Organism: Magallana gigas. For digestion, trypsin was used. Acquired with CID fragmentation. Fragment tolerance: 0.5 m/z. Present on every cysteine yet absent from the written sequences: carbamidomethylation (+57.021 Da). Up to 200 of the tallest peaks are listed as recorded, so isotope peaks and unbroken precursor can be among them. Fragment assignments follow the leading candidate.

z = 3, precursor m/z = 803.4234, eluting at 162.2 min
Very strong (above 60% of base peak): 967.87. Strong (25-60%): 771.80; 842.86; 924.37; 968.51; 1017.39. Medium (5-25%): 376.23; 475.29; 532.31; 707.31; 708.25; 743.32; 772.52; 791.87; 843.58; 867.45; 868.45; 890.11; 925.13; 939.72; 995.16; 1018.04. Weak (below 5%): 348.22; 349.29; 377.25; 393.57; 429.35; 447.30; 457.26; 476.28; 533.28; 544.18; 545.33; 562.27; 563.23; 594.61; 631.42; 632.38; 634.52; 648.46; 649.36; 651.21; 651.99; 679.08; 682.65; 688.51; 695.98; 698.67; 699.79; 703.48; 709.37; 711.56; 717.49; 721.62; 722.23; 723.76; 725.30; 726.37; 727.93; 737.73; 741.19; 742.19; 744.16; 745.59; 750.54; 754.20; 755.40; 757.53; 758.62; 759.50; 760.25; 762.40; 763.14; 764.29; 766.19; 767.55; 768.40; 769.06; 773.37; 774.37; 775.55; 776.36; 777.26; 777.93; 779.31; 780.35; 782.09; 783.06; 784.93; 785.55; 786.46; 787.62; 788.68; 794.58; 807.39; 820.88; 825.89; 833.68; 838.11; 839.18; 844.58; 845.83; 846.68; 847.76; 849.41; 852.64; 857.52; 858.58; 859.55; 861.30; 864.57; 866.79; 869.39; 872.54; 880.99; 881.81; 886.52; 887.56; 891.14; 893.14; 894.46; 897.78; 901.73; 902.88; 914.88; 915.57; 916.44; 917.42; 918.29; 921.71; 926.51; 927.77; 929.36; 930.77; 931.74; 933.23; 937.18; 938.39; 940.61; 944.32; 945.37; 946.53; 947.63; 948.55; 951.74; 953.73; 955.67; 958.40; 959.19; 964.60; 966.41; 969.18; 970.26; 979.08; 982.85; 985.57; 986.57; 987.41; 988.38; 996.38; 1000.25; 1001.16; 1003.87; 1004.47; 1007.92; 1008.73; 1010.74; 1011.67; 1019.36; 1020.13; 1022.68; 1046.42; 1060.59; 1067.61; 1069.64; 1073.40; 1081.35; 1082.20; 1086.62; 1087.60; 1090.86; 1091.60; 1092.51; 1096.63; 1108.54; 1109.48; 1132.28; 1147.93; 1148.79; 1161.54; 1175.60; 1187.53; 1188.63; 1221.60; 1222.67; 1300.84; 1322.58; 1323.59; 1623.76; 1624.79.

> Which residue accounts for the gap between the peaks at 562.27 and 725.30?
The match is tyrosine (Y): gap 163.03, residue mass 163.06.

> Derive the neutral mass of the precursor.
The neutral mass is 2407.248 Da, from (m/z − 1.00728) × 3.

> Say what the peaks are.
[(785.55, "y(7)"), (651.21, "y(12)(2+)"), (743.32, "y(14)(2+) +AL"), (771.80, "y(15)(2+) +G"), (842.86, "y(17)(2+) +AA"), (967.87, "y(19)(2+) +SY"), (1017.39, "y(20)(2+) +V"), (1090.86, "y(21)(2+) +F"), (376.23, "b(3) +[Acetyl]-ADF"), (475.29, "b(4) +V"), (562.27, "b(5) +S"), (725.30, "b(6) +Y"), (867.45, "b(8) +AA"), (631.42, "y(6)-17"), (968.51, "y(9)-17"), (833.68, "y(17)-18(2+)"), (707.31, "b(6)-18 or y(13)(2+)"), (924.37, "b(9) or y(18)(2+)"), (377.25, "b(3) 13C"), (476.28, "b(4) 13C"), (563.23, "b(5) 13C"), (632.38, "y(6)-17 13C"), (726.37, "b(6) 13C"), (786.46, "y(7) 13C")]

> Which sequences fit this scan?
1) [Acetyl]-ADFVSYAAGALITTVTHPLGYAK (confidence 0.99)

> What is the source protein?
Mitochondrial carrier-like protein 2 (A0A8W8MVH8), residues 2 to 24 (shared; other genes: 1).

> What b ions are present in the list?
b3, b4, b5, b6 and b8.